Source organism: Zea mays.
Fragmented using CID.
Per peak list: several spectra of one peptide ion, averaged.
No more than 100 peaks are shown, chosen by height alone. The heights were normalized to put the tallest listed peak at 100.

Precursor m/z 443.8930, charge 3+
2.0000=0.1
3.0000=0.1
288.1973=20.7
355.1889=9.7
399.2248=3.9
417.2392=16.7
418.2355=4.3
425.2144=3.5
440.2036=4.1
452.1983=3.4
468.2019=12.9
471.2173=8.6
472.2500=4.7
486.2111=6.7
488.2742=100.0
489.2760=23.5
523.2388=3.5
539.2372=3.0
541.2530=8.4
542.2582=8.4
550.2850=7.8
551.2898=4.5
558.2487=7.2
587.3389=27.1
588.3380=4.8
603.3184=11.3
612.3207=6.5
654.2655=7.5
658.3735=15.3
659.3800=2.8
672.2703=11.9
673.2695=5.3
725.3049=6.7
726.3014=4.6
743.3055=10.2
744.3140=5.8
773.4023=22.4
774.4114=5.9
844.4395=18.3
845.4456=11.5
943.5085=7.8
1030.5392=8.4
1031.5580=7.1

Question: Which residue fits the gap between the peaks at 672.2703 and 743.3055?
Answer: For a gap of 71.0352, the match is alanine (A), with residue mass 71.0371.

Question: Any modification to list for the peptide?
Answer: No, none.

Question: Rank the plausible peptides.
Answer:
1. SDPSVADAVAELR | high

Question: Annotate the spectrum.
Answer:
288.1973 → y(2) +LR
417.2392 → y(3) +E
488.2742 → y(4) +A
587.3389 → y(5) +V
658.3735 → y(6) +A
773.4023 → y(7) +D
844.4395 → y(8) +A
943.5085 → y(9) +V
472.2500 → y(9)++
1030.5392 → y(10) +S
486.2111 → b(5)
672.2703 → b(7) +AD
743.3055 → b(8) +A
399.2248 → y(3)-H2O
468.2019 → b(5)-H2O
539.2372 → b(6)-H2O
654.2655 → b(7)-H2O
725.3049 → b(8)-H2O
355.1889 → int. PSVA
541.2530 → int. PSVADA
418.2355 → y(3) isotope
489.2760 → y(4) isotope
588.3380 → y(5) isotope
659.3800 → y(6) isotope
673.2695 → b(7) isotope
726.3014 → b(8)-H2O isotope
744.3140 → b(8) isotope
774.4114 → y(7) isotope
845.4456 → y(8) isotope
1031.5580 → y(10) isotope

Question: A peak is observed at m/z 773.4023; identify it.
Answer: At m/z 773.4023: y(7), corresponding to the last 7 residues (DAVAELR), charge 1+.